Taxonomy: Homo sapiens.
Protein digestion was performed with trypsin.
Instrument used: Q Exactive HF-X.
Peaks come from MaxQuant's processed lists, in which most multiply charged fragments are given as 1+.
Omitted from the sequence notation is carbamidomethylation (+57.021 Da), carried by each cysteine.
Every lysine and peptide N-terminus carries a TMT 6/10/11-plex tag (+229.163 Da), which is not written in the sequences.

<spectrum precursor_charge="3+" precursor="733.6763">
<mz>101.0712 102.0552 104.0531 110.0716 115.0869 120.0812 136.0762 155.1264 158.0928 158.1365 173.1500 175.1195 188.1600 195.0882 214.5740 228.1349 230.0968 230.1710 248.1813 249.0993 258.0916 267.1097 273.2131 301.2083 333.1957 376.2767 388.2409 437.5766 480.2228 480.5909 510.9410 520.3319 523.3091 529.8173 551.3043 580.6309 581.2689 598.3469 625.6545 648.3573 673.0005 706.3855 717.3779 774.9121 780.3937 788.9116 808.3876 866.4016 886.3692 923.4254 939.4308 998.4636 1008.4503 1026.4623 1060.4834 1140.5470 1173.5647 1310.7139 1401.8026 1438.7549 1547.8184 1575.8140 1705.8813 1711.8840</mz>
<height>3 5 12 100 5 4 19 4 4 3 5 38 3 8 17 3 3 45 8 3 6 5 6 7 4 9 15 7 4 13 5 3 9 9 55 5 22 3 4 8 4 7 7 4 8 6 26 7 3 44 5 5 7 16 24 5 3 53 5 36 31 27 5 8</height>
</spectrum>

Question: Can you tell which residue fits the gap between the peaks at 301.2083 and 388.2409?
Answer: The difference is 87.0326, which corresponds to serine (S), residue mass 87.0320.

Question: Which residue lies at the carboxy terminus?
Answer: Residue: arginine (R).

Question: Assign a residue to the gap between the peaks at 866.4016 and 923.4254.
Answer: The step is 57.0238; glycine (G) has residue mass 57.0215 and matches it.

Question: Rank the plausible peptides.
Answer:
1. ASYPCMSLHGGIDQYDR (near certain, 99%)

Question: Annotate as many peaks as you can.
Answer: 101.0712 imm. Q | 104.0531 imm. M | 110.0716 imm. H | 136.0762 imm. Y | 158.0928 y1-NH3 | 175.1195 y1 | 195.0882 int HG | 228.1349 int GGI | 230.0968 int PC-CO | 230.1710 tag ion | 258.0916 int PC | 273.2131 a1 | 301.2083 b1 | 388.2409 b2 | 523.3091 a3 | 551.3043 b3 | 581.2689 y4 | 648.3573 b4 | 780.3937 a5 | 808.3876 b5 | 866.4016 y7 | 923.4254 y8 | 939.4308 b6 | 998.4636 a7 | 1008.4503 b7-H2O | 1026.4623 b7 | 1060.4834 y9 | 1173.5647 y10

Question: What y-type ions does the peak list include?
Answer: y1, y4, y7, y8, y9 and y10.

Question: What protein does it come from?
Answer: Probable ATP-dependent RNA helicase DDX46 (DDX46, Q7L014), residues 642 to 658.

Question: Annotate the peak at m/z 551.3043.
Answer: The signal at m/z 551.3043 is annotated b3: the first 3 residues (ASY), charge 1+.